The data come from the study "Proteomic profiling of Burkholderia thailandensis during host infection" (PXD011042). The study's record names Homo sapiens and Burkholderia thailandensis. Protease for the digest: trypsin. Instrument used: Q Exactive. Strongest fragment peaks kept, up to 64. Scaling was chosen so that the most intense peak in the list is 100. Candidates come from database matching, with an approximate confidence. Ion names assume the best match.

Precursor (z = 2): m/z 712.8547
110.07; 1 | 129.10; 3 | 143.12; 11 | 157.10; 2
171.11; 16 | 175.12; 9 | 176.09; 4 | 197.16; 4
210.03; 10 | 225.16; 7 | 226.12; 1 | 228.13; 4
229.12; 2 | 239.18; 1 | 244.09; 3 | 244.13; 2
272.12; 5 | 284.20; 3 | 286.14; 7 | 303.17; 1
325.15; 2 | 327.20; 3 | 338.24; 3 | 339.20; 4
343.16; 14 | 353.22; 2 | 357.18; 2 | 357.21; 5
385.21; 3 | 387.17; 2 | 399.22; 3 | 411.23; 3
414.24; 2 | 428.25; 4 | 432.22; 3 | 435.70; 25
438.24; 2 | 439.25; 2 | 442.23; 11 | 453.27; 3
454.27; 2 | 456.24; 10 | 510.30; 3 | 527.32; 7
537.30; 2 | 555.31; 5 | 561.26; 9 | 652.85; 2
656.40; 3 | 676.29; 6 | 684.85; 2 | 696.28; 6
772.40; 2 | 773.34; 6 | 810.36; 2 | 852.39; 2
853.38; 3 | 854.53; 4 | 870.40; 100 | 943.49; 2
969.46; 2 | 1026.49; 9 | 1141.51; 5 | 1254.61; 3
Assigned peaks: 129.10 -> internal-GV-CO; 143.12 -> a2; 157.10 -> internal-GV; 171.11 -> b2; 175.12 -> y1; 229.12 -> internal-LD; 272.12 -> internal-DGV; 284.20 -> b3; 286.14 -> internal-LDG; 385.21 -> internal-VLDG; 387.17 -> y7++; 399.22 -> b4; 428.25 -> a5; 432.22 -> y4; 435.70 -> y8++; 438.24 -> b5-H2O; 456.24 -> b5; 527.32 -> a6; 537.30 -> b6-H2O; 555.31 -> b6; 561.26 -> y5; 676.29 -> y6; 773.34 -> y7; 852.39 -> y8-H2O; 870.40 -> y8; 969.46 -> y9; 1026.49 -> y10; 1141.51 -> y11; 1254.61 -> y12
Possible peptides:
1. AVLDGVPPDEAADR: firm
Molecular formula: C60H97N17O23 | Theoretical neutral mass: 1423.6943 Da | Intensity explained: 68% | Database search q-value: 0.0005 | Protein's organism: Burkholderia thailandensis | Neutral mass: 1423.695 Da